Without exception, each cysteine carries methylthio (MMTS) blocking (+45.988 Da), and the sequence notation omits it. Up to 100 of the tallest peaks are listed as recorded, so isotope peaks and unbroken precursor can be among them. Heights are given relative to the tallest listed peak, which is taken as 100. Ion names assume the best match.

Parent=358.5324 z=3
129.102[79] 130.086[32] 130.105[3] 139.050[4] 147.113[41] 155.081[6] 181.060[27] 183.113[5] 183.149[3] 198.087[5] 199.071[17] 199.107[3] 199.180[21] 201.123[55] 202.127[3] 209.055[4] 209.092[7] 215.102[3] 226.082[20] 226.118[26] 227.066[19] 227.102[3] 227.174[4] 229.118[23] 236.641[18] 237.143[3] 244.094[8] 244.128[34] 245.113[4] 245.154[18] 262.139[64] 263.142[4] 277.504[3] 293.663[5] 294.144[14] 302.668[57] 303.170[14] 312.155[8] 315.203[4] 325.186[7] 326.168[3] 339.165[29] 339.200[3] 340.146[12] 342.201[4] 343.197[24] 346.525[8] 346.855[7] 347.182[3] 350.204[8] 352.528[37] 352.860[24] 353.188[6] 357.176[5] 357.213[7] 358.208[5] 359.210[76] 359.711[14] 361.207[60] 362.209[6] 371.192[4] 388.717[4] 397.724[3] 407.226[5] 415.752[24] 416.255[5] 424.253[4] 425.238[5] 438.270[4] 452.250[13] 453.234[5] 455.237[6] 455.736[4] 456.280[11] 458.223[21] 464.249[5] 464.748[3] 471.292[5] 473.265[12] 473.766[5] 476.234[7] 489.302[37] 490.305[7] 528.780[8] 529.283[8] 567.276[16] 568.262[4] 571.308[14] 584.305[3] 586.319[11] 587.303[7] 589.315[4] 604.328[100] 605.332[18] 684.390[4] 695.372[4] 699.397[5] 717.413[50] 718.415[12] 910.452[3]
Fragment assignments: 147.113: y1 +K, 262.139: y2 +D, 361.207: y3 +V, 489.302: y4 +K, 245.154: y4^2, 604.328: y5 +D, 302.668: y5^2, 717.413: y6 +L, 415.752: y7^2 +L, 277.504: y7^3, 473.265: y8^2 +D, 244.094: b2 +QD, 129.102: y1-H2O, 130.086: y1-NH3, 244.128: y2-H2O, 245.113: y2-NH3, 343.197: y3-H2O, 471.292: y4-H2O, 236.641: y4-NH3^2, 586.319: y5-H2O, 587.303: y5-NH3, 293.663: y5-H2O^2, 699.397: y6-H2O, 350.204: y6-H2O^2, 226.082: b2-H2O, 227.066: b2-NH3, 339.165: b3-H2O, 340.146: b3-NH3, 452.250: b4-H2O, 453.234: b4-NH3, 567.276: b5-H2O, 568.262: b5-NH3, 695.372: b6-H2O, 397.724: b7-H2O^2, 910.452: b8-NH3, 455.237: b8-H2O^2, 352.528: parent-H2O^3, 199.180: internal-LL-CO, 201.123: internal-DL-CO, 215.102: internal-VD, 227.174: internal-LL, 229.118: internal-DL, 342.201: internal-DLL, 357.213: internal-LDK, 456.280: internal-LDKV, 458.223: internal-DKVD, 130.105: y1-H2O M+1, 202.127: internal-DL-CO M+1, 237.143: y4-NH3^2 M+1, 263.142: y2 M+1, 303.170: y5^2 M+1, 352.860: parent-H2O^3 M+1, 362.209: y3 M+1, 416.255: y7^2 M+1, 455.736: b8-H2O^2 M+1, 473.766: y8^2 M+1, 490.305: y4 M+1, 605.332: y5 M+1, 718.415: y6 M+1
Leading candidate: QDLLDKVDK [0.99]
Mods: none | Formula: C46H80N12O17 | Calculated monoisotopic mass: 1072.5764 Da | Bonds covered: 8 of 8 | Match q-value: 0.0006 | Order not shown by the fragments: none

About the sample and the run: Peptides were produced with trypsin as the protease. MS/MS fragmentation: HCD.